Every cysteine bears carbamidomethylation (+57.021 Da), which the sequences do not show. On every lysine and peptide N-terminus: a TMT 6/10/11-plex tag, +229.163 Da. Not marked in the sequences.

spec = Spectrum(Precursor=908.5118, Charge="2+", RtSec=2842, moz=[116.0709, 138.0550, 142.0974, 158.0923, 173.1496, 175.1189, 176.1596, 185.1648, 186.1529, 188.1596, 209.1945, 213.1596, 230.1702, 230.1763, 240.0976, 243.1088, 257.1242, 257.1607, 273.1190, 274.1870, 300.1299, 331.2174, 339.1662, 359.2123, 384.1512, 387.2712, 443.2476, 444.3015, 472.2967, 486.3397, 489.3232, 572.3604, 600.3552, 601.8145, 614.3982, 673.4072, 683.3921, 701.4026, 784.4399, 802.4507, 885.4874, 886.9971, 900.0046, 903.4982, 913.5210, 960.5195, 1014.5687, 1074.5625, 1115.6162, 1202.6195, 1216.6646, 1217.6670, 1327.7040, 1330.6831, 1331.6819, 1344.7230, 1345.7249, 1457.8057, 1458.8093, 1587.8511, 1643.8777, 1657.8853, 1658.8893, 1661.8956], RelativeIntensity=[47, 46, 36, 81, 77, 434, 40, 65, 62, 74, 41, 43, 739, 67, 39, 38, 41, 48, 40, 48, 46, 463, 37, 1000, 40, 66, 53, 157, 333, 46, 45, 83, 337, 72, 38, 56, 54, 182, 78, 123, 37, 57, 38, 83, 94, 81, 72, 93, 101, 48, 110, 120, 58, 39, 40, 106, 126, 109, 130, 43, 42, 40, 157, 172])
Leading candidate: EIQTTTGNQQVLVR [almost certain]
Modifications: only the fixed ones
Chemical formula: C74[13C]4H135N22[15N]O26
Bonds covered: 13 of 13
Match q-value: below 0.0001
Neutral mass: 1815.009 Da
Peak annotations: 359.2123 b1, 230.1702 intact tag, 331.2174 a1, 175.1189 y1, 600.3552 b3, 472.2967 b2, 701.4026 b4, 444.3015 a2, 1458.8093 y13 iso1, 1345.7249 y12 iso1, 802.4507 b5, 1217.6670 y11 iso1, 1216.6646 y11, 1457.8057 y13, 1344.7230 y12, 1115.6162 y10, 913.5210 y8, 1074.5625 b8, 903.4982 b6, 572.3604 a3, 158.0923 y1-NH3, 960.5195 b7, 784.4399 b5-H2O, 1014.5687 y9, 387.2712 y3, 185.1648 VL-CO internal, 1327.7040 y12-NH3, 673.4072 a4, 683.3921 b4-H2O, 274.1870 y2, 1202.6195 b9, 257.1607 y2-NH3, 300.1299 GNQ internal, 486.3397 y4, 213.1596 VL internal, 257.1242 QQ internal, 273.1190 TGN internal, 1331.6819 b10 iso1, 1330.6831 b10, 900.0046 prec-NH3++, 614.3982 y5, 243.1088 NQ internal, 885.4874 b6-H2O

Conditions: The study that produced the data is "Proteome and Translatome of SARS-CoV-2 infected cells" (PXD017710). The material is from Homo sapiens. Conditions of this sample: run type: fraction series; material: cells; fraction: 3. Digestion of the proteins employed trypsin. Measured on Q Exactive HF (HCD).